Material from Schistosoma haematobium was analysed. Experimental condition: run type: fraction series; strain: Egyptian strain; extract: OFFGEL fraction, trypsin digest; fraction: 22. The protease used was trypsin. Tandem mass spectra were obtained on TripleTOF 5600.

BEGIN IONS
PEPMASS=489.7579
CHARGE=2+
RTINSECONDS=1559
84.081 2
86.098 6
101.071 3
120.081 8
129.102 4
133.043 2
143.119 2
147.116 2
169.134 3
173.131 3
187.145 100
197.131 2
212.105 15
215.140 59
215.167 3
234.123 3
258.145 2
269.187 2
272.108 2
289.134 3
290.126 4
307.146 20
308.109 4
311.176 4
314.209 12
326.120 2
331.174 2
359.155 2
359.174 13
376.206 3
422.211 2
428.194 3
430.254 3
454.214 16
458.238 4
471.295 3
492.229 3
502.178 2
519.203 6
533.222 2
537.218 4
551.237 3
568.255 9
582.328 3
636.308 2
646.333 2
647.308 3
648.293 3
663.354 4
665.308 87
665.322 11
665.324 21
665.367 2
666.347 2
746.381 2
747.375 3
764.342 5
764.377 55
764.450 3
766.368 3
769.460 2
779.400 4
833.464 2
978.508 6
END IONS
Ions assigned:
imm(K-NH3): 84.081
imm(L/I): 86.098
imm(F): 120.081
y1-H2O: 129.102
imm(C(cam)): 133.043
a2: 187.145
b2-H2O: 197.131
int. PN: 212.105
b2: 215.140
y2-H2O: 289.134
y2: 307.146
int. FC[+57.0215]: 308.109
b3: 314.209
int. PNF: 359.174
y3: 454.214
int. VPNF: 458.238
int. PNFC[+57.0215]: 519.203
y4-NH3: 551.237
y4: 568.255
y5-NH3: 648.293
y5: 665.308
y6: 764.377
parent: 978.508
Candidate peptides:
1. TIVPNFC[+57.0215]K, almost certain
Modified residues: carbamidomethylation on C7
Formula: C44H71N11O12S
Monoisotopic mass: 977.5004 Da
Error: +0.8 ppm
Share of listed intensity explained: 76%
Bonds covered: 5 of 7
Residues whose order the peaks leave open: T1-I2, C7-K8